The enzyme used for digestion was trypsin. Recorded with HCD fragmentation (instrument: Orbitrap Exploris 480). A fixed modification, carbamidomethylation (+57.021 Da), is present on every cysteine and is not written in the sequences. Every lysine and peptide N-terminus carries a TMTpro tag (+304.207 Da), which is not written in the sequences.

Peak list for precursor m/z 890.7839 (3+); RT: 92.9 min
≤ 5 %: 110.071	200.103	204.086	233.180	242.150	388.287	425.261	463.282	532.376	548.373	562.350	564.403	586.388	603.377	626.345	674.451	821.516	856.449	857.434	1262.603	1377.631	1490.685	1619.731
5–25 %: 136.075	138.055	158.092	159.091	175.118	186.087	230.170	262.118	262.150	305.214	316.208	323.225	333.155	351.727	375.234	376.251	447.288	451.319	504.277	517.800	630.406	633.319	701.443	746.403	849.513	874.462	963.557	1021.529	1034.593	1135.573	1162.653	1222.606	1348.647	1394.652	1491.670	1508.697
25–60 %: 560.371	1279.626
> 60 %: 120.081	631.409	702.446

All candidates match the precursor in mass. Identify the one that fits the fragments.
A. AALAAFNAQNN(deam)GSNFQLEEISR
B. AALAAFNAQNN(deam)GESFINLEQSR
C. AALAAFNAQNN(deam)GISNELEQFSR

A, peptide AALAAFNAQNN(deam)GSNFQLEEISR.

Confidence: 99%
Marked peaks:
immonium F	120.081
y1-NH3	158.092
y1	175.118
internal-NA	186.087
internal-AQ	200.103
internal-QL	242.150
internal-FN	262.118
y2	262.150
cleaved tag	305.214
internal-AFN	333.155
y3	375.234
b1	376.251
b2	447.288
y4	504.277
a3	532.376
b3	560.371
b4	631.409
y5	633.319
a5	674.451
b5	702.446
y6	746.403
a6	821.516
b6	849.513
y7-H2O	856.449
y7-NH3	857.434
y7	874.462
b7	963.557
y8	1021.529
b8	1034.593
y9	1135.573
b9	1162.653
y10	1222.606
y11-NH3	1262.603
y11	1279.626
y12-NH3	1377.631
y12	1394.652
y13-H2O	1490.685
y13-NH3	1491.670
y13	1508.697
y14-NH3	1619.731